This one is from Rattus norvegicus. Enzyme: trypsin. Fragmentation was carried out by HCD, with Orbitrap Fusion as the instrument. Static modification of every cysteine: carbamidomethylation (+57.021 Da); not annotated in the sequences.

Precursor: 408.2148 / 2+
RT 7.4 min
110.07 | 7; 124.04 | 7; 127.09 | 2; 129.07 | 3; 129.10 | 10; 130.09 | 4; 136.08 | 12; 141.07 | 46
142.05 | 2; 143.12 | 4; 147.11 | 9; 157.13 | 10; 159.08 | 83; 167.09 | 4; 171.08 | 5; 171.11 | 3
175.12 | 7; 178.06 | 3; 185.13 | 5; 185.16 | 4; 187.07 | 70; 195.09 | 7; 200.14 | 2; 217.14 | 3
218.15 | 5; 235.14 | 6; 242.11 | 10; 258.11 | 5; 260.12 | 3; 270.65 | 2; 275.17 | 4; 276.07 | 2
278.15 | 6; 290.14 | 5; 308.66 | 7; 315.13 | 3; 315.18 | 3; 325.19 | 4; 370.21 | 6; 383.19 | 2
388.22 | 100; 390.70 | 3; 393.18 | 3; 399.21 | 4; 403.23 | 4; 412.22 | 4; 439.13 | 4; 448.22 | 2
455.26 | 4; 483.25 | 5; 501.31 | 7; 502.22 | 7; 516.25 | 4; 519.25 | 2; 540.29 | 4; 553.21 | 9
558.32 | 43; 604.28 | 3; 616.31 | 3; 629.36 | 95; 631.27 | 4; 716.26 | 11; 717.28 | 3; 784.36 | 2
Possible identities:
1. ADAGEKPK (confidence 80%)
Precursor neutral mass: 814.415 Da
Marked peaks:
629.36 y6
159.08 a2
187.07 b2
558.32 y5
129.10 y1-H2O
147.11 y1
501.31 y4
258.11 b3
130.09 y1-NH3
399.21 prec-H2O 2+
412.22 int GEKP
315.18 y6 2+
315.13 b4
129.07 int AG